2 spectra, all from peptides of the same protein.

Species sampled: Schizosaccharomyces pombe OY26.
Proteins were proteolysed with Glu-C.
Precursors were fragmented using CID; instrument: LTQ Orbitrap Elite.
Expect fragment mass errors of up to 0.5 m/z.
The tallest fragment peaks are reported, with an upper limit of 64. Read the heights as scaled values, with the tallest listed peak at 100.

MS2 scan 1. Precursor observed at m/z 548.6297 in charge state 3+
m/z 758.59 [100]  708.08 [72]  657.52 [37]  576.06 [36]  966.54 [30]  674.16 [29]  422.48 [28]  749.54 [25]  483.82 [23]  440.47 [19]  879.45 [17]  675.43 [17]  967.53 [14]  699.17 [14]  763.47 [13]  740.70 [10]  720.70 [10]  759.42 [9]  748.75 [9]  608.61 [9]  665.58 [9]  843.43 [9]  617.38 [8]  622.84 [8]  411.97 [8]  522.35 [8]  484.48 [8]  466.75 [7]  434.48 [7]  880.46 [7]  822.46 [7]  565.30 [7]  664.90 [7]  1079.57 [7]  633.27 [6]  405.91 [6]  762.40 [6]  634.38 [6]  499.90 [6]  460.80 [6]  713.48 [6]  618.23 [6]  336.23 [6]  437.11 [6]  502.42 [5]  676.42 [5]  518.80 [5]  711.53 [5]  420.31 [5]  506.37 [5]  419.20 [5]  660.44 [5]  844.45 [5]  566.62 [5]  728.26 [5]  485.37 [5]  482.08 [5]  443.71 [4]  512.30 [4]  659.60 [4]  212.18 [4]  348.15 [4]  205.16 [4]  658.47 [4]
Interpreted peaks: {"205.16": "y2 +GE", "420.31": "y4 +SK", "675.43": "y6 +VR", "879.45": "y8 +GF", "440.47": "y8++", "966.54": "y9 +S", "483.82": "y9++", "1079.57": "y10 +I", "576.06": "y11++ +A", "657.52": "y12++ +Y", "708.08": "y13++ +T", "758.59": "y14++ +T", "565.30": "b5", "720.70": "b13++", "748.75": "b14++ +G", "212.18": "b2-H2O", "660.44": "b6-H2O", "676.42": "y6 M+1", "880.46": "y8 M+1", "967.53": "y9 M+1"}
First choice: KTTYAISGFVRSKGE - almost certain

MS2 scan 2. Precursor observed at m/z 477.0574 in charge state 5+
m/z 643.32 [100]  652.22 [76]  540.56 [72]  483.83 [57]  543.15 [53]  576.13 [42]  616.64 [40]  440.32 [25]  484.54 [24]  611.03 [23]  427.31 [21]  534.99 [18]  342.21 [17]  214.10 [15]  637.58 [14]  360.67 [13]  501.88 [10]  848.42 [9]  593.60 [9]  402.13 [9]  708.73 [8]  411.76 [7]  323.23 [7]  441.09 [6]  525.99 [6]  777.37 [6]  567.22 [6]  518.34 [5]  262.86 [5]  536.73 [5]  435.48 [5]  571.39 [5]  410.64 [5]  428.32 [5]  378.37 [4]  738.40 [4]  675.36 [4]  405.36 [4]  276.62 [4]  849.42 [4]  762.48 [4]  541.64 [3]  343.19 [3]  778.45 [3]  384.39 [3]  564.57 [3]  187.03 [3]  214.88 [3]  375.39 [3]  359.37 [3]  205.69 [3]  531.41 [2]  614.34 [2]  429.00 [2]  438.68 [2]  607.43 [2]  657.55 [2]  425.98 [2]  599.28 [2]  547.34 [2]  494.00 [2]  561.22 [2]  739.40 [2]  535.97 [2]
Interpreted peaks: {"675.36": "y6", "440.32": "y8++ +GF", "483.83": "y9++ +S", "540.56": "y10++ +I", "611.03": "y17+++", "214.10": "b2 +GR", "342.21": "b3 +Q", "738.40": "b7", "484.54": "b9++ +KT", "534.99": "b10++ +T", "616.64": "b11++ +Y", "652.22": "b12++ +A", "708.73": "b13++ +I", "501.88": "b14+++ +S", "187.03": "y2-H2O", "402.13": "y4-H2O", "848.42": "b8-H2O", "427.31": "a4", "576.13": "y5 or y11++", "739.40": "b7 M+1"}
First choice: GRQIPGEKTTYAISGFVRSKGE - almost certain

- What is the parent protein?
  Small ribosomal subunit protein eS21 (rps21, P05764).

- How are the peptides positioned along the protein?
  GRQIPGEKTTYAISGFVRSKGE (43-64), KTTYAISGFVRSKGE (50-64).

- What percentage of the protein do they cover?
  Coverage 25% (22/87 residues).